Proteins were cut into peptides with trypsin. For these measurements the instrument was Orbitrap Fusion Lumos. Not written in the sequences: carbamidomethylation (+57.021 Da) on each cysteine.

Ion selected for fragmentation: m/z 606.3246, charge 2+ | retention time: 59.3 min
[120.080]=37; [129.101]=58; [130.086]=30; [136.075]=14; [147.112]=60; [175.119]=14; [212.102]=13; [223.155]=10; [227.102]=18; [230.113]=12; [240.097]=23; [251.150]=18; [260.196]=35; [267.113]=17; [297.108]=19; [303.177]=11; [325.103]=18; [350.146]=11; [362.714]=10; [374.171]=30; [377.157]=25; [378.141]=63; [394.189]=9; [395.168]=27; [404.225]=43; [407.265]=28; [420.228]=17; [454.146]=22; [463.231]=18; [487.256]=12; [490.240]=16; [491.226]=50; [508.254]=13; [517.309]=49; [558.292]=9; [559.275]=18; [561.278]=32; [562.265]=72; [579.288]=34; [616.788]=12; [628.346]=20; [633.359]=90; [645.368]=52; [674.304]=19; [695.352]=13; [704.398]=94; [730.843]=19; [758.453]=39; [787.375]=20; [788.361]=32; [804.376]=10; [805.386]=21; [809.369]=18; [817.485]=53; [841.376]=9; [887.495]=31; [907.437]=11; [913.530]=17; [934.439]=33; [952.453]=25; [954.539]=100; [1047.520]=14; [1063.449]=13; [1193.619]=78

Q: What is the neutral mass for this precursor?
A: The calculation (m/z − 1.00728) × 2 returns 1210.635 Da.

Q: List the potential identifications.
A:
1) QEHLAPEFLK (99%)

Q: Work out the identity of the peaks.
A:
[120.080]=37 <imm(F)>; [129.101]=58 <y1-H2O+>; [130.086]=30 <y1-NH3+>; [136.075]=14 <?>; [147.112]=60 <y1+>; [175.119]=14 <?>; [212.102]=13 <?>; [223.155]=10 <internal-HL-CO>; [227.102]=18 <internal-PE>; [230.113]=12 <a2+>; [240.097]=23 <b2-H2O+>; [251.150]=18 <internal-HL>; [260.196]=35 <y2+>; [267.113]=17 <?>; [297.108]=19 <?>; [303.177]=11 <?>; [325.103]=18 <?>; [350.146]=11 <?>; [362.714]=10 <?>; [374.171]=30 <internal-PEF>; [377.157]=25 <b3-H2O+>; [378.141]=63 <b3-NH3+>; [394.189]=9 <b7-H2O++>; [395.168]=27 <b3+>; [404.225]=43 <?>; [407.265]=28 <y3+>; [420.228]=17 <?>; [454.146]=22 <?>; [463.231]=18 <?>; [487.256]=12 <internal-PEFL>; [490.240]=16 <b4-H2O+>; [491.226]=50 <b4-NH3+>; [508.254]=13 <b4+>; [517.309]=49 <?>; [558.292]=9 <?>; [559.275]=18 <?>; [561.278]=32 <b5-H2O+>; [562.265]=72 <b5-NH3+>; [579.288]=34 <b5+>; [616.788]=12 <?>; [628.346]=20 <?>; [633.359]=90 <y5+>; [645.368]=52 <?>; [674.304]=19 <?>; [695.352]=13 <?>; [704.398]=94 <y6+>; [730.843]=19 <?>; [758.453]=39 <?>; [787.375]=20 <b7-H2O+>; [788.361]=32 <b7-NH3+>; [804.376]=10 <?>; [805.386]=21 <b7+>; [809.369]=18 <?>; [817.485]=53 <y7+>; [841.376]=9 <?>; [887.495]=31 <?>; [907.437]=11 <?>; [913.530]=17 <?>; [934.439]=33 <b8-H2O+>; [952.453]=25 <b8+>; [954.539]=100 <y8+>; [1047.520]=14 <b9-H2O+>; [1063.449]=13 <?>; [1193.619]=78 <?>

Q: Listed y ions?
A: y1, y2, y3, y5, y6, y7 and y8.